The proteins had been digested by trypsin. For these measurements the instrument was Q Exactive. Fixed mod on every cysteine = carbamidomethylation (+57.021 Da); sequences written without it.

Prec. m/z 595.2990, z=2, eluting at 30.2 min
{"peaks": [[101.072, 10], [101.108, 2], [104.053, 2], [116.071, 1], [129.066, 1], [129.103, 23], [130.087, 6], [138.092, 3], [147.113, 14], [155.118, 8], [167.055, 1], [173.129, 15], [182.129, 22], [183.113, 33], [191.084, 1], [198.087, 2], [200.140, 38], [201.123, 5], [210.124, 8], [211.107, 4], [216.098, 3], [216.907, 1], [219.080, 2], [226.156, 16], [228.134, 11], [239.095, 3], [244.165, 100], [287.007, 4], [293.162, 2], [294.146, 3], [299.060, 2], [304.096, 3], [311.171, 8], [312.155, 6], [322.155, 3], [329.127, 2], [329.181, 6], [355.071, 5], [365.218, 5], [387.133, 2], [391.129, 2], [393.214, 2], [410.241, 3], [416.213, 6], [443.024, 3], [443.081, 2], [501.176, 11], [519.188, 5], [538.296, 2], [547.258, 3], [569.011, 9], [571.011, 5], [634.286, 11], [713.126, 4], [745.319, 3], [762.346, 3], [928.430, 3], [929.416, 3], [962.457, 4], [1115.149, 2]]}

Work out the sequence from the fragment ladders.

The 2+ precursor ion, m/z 595.2990, has neutral mass 1188.583 Da.

The y ladder begins at 19.018 (water plus a proton) and is read from the C-terminus:
y1 147.113: +128.095 = K
y2 244.165: +97.052 = P
y4 416.213: +172.048 = possibly D + G
y5 547.258: +131.045 = M
y6 634.286: +87.028 = S
y7 762.346: +128.060 = Q
y9 962.457: +200.111 = possibly L/I + S, or T + V
From the final y ion to the whole peptide (MH+): 227.13 = possibly A + R, or L/I + N, or Q + V

In the b series, reading runs from the N-terminus and begins at a proton (1.007):
b2 228.134: +227.127 = possibly A + R, or L/I + N, or Q + V
b3 329.181: +101.047 = T

Joining the ladders at b 329.181 and y 762.346: 99.07 = V

These steps get as far as <227.127>TVQSM<172.048>PK, leaving the gaps open.

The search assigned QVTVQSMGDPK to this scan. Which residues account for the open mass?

227.127: QV, 227.127 by calculation
172.048: GD, 172.048 by calculation
Total: 1188.581 Da calculated, 1188.583 Da from the precursor.

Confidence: firm, 99%
Assigned peaks: y1+ = 147.11, y2+ = 244.17, y4+ = 416.21, y5+ = 547.26, y6+ = 634.29, y7+ = 762.35, y9+ = 962.46, b2+ = 228.13, b3+ = 329.18, y1-H2O+ = 129.10, y1-NH3+ = 130.09, y2-H2O+ = 226.16, y7-NH3+ = 745.32, b2-H2O+ = 210.12, b2-NH3+ = 211.11, b3-H2O+ = 311.17, b3-NH3+ = 312.16, b4-H2O+ = 410.24, b5-H2O+ = 538.30, a1+ = 101.07, a2+ = 200.14, int VT-CO = 173.13, int VT-H2O = 183.11, int SM-CO = 191.08, int QS-H2O = 198.09, int VT = 201.12, int QS = 216.10, int SM = 219.08, int MGD = 304.10, int SMGD = 391.13, imm K = 101.11, imm M = 104.05